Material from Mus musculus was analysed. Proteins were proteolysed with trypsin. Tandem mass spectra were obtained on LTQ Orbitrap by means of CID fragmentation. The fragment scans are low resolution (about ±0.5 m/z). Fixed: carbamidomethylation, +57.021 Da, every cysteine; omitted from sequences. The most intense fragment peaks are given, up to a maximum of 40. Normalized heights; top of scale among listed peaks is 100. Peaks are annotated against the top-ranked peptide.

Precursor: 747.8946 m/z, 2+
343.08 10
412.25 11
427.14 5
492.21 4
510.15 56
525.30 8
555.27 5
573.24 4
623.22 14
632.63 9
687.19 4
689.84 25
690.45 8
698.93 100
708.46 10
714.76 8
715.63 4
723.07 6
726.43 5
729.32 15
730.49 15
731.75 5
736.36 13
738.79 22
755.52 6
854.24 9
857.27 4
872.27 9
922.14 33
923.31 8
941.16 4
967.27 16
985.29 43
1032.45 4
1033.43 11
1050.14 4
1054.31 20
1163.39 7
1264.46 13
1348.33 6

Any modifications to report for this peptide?
Yes, it carries phosphorylation on S9.

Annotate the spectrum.
343.08 -> y3 +PVK, 510.15 -> y4 +S(+79.97), 623.22 -> y5 +I, 736.36 -> y6 +L, 922.14 -> y7 +W, 1163.39 -> y9 +LQ, 1264.46 -> y10 +T, 632.63 -> y10^2, 573.24 -> b5, 872.27 -> b7 +WL, 985.29 -> b8 +I, 1348.33 -> b11 +S(+79.97)PV, 412.25 -> y4-H3PO4, 492.21 -> y4-H2O, 525.30 -> y5-H3PO4, 1032.45 -> y8-H2O, 1033.43 -> y8-NH3, 427.14 -> b4-H2O, 555.27 -> b5-H2O, 854.24 -> b7-H2O, 967.27 -> b8-H2O, 1054.31 -> b9-H3PO4, 698.93 -> precursor-H3PO4^2, 738.79 -> precursor-H2O^2, 923.31 -> y7 M+1

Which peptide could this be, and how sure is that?
VMTLQWLIS(+79.97)PVK (secure)

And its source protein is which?
Holliday junction recognition protein (Hjurp, Q6PG16), residues 380 to 391.

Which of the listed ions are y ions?
y3, y4, y5, y6, y7, y9 and y10.

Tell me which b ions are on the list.
b5, b7, b8 and b11.

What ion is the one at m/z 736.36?
m/z 736.36 is labelled y6, which refers to the last 6 residues (LISPVK), charge 1+.